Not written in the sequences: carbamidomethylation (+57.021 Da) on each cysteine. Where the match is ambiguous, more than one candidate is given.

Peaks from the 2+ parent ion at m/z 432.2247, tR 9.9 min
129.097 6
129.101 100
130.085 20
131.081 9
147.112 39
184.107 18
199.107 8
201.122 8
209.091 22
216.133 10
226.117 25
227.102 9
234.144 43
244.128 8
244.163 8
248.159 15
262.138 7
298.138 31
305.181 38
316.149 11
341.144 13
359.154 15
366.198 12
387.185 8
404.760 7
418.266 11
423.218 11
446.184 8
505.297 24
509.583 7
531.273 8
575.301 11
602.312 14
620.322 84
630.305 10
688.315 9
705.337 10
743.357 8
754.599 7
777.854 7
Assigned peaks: 147.11 -> y1, 234.14 -> y2, 305.18 -> y3, 418.27 -> y4, 505.30 -> y5, 620.32 -> y6, 244.13 -> b2, 359.15 -> b3, 446.18 -> b4, 630.31 -> b6, 129.10 -> y1-H2O, 130.09 -> y1-NH3, 201.12 -> y4-NH3(2+), 602.31 -> y6-H2O, 366.20 -> y7-NH3(2+), 226.12 -> b2-H2O, 227.10 -> b2-NH3, 341.14 -> b3-H2O, 216.13 -> a2, 423.22 -> prec-H2O(2+), 298.14 -> internal DSL-H2O, 316.15 -> internal DSL, 387.19 -> internal DSLA
Assignment: DKDSLASK 99%
Modified residues: none; Formula: C35H62N10O15; Theoretical neutral mass: 862.4396 Da; Bond coverage: 6 of 7; Order not shown by the fragments: D1-K2

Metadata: Digest: trypsin. How were the spectra acquired? On Orbitrap Fusion Lumos, using HCD.